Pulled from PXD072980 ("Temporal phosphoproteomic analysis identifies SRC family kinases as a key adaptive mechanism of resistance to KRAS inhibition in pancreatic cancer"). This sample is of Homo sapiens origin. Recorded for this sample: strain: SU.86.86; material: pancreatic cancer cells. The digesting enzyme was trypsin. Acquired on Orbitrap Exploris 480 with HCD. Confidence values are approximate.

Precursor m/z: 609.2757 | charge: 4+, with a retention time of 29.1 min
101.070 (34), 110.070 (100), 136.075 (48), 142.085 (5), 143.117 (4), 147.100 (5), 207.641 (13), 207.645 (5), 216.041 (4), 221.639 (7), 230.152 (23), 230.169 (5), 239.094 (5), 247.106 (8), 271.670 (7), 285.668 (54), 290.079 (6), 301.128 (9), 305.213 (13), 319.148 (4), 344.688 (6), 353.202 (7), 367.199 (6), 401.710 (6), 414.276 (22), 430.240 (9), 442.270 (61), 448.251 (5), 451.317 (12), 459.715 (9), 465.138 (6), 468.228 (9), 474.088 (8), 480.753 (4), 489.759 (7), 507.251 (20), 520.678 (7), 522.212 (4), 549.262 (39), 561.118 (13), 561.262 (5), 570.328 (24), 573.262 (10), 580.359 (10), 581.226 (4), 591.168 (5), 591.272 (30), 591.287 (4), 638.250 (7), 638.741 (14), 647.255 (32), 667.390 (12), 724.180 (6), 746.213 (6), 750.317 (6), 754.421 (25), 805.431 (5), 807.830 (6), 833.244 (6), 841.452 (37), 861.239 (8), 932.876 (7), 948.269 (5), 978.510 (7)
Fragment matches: {"y1 +K(+304.21)": 451.317, "y2 +E": 580.359, "y3 +S": 667.390, "y4 +S": 754.421, "y5 +S": 841.452, "y6 +H": 978.510, "y6^2": 489.759, "y9^2 +Y(+79.97)DY": 750.317, "y10^2 +D": 807.830, "y12^2 +YS": 932.876, "b1 +(+304.21)-H": 442.270, "b1^2": 221.639, "b2 +Q": 570.328, "b2^2": 285.668, "b3^2 +Y": 367.199, "b5^2 +SD": 468.228, "b7^2 +Y(+79.97)D": 647.255, "y6-H2O^2": 480.753, "b4-H2O^2": 401.710, "b5-NH3^2": 459.715, "b6-NH3^2": 581.226, "b7-H2O^2": 638.250, "b7-NH3^2": 638.741, "a1": 414.276, "int. YH": 301.128, "int. DY(+79.97)D": 474.088, "int. SDY(+79.97)D": 561.118, "Q immonium": 101.070, "H immonium": 110.070, "Y immonium": 136.075, "Y(ph) immonium": 216.041, "cleaved tag": 305.213}
Likeliest peptide: (+304.21)-HQYSDY(+79.97)DYHSSSEK(+304.21)
Estimated probability: 0.95
Molecular formula: C91[13C]14H151N22[15N]4O38P
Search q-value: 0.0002
Species: Homo sapiens
Measured neutral mass: 2433.074 Da
Residues the ladder does not order: Y6-D7